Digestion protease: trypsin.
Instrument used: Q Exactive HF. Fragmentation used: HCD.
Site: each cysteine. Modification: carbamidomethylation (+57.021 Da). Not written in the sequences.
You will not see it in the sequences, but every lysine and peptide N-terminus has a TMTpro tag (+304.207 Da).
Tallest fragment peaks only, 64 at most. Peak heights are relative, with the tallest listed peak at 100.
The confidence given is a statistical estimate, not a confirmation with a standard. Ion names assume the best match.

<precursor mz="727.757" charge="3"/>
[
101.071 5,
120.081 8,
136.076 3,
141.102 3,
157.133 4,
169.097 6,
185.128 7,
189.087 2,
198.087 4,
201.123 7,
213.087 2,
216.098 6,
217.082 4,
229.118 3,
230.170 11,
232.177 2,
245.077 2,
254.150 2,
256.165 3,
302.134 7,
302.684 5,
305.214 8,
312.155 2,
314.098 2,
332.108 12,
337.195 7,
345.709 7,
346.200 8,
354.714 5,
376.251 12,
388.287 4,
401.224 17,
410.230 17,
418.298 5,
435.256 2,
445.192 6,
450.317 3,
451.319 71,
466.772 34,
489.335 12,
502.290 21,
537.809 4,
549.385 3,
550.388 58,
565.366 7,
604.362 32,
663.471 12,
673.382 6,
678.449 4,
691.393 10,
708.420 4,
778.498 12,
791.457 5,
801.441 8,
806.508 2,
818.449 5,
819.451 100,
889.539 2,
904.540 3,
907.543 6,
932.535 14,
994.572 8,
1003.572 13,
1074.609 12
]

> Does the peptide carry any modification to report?
Nope.

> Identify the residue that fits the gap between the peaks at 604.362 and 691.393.
The match is serine (S): gap 87.031, residue mass 87.032.

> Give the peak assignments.
  101.071 imm Q
  157.133 internal-IA-28
  185.128 internal-IA
  189.087 internal-SE-28
  198.087 internal-SQ-18
  201.123 internal-LS
  216.098 internal-SQ
  217.082 internal-SE
  229.118 internal-LD
  245.077 internal-ED
  256.165 internal-IAA
  305.214 intact tag
  314.098 internal-SED-18
  332.108 internal-SED
  376.251 b1
  445.192 internal-LSED
  451.319 y1
  489.335 b2
  550.388 y2
  604.362 b3
  663.471 y3
  673.382 b4-18
  691.393 b4
  778.498 y4
  791.457 a5
  801.441 b5-18
  819.451 b5
  904.540 a6
  907.543 y5
  932.535 b6
  994.572 y6
  1003.572 b7
  1074.609 b8

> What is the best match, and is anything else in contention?
ALDSQIAALSEDIVK
Certainty: 99%

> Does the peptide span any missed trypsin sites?
Missed cleavages: none.

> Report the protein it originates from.
AT4g32260/F10M6_100 (PDE334, Q42139), residues 200 to 214; number of other genes with the same peptide: 1.